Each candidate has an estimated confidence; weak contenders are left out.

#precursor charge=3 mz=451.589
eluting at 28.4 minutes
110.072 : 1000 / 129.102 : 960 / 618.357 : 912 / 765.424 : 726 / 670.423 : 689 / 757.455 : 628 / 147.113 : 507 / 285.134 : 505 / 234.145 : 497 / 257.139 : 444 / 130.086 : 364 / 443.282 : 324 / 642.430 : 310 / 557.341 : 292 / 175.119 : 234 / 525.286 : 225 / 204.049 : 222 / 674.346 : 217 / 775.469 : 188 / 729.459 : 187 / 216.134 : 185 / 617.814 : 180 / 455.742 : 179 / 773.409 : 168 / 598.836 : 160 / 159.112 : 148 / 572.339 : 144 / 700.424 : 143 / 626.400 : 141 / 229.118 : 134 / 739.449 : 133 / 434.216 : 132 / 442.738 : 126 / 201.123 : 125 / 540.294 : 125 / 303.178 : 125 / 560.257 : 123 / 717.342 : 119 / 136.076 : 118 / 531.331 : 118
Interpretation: DLVGVENLIAPGR
Match confidence: very likely
Elemental formula: C59H101N17O19
Theoretical neutral mass: 1351.7460 Da
Explained intensity: 5%
Bonds covered: 3 of 12
Source protein: FERM, ARHGEF and pleckstrin domain-containing protein 2 (Farp2, Q91VS8)
Order not fixed by the main ion series: D1-L2, V3-N7, L8-G12
Peak labels: 175.119 is y1; 201.123 is a2; 229.118 is b2; 626.400 is y6

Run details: The sample is from Mus musculus. Recorded for this sample: strain: NRAS-mutated mouse melanoma cells; material: cultured melanoma cells; medium: HAM F-12 with 10% fetal bovine serum; extract: anti-ARAF immunoprecipitation, on-bead tryptic digest. Proteolysis: trypsin. Instrument = Q Exactive HF-X; fragmentation = HCD.